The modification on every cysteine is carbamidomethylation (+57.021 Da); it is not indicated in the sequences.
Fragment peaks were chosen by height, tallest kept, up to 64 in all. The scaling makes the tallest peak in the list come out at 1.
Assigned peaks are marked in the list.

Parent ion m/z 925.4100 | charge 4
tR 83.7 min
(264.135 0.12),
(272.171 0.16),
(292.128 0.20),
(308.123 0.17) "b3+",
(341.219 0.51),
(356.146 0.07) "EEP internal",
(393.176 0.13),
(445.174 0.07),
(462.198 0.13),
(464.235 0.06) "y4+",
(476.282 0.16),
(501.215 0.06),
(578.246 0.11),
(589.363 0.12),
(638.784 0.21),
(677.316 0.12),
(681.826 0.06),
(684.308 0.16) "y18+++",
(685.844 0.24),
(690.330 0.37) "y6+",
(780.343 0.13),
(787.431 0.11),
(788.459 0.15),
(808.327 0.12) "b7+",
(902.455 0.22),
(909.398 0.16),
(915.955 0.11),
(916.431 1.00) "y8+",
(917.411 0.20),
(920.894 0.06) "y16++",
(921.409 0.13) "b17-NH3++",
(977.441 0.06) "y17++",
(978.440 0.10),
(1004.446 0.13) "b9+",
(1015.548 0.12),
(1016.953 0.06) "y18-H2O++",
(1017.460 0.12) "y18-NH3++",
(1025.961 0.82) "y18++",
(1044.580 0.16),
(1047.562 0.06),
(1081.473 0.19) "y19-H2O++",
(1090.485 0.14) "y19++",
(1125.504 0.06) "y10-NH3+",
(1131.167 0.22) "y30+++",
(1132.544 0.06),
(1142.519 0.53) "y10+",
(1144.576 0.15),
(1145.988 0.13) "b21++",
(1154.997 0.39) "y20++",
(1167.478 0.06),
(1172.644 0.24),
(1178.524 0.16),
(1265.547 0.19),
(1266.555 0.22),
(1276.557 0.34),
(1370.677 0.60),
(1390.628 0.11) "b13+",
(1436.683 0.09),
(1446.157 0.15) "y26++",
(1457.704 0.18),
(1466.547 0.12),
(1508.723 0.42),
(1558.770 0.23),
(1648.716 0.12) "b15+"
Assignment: SGYYEAHPVTN(deam)GIEEPLEESSHEPEPEPESETK
Posterior probability: 0.85
Close rivals: SGYYEAHPVTNGIEEPLEESSHEPEPEPESETK as its M+1 isotope, probability 0.05
A deamidated peptide is hard to tell from a heavier isotope of the unmodified one.
Elemental formula: C159H232N38O64
Mass error: +1.1 ppm
Intensity explained: 44%
Protein: Ras GTPase-activating protein-binding protein 2 (G3BP2, Q9UN86)
Observed mass: 3697.611 Da

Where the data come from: Material from Homo sapiens was analysed. Experimental condition: material: cultured cells; medium: RPMI 1640 with 10% fetal calf serum. Precursor fragmentation: HCD.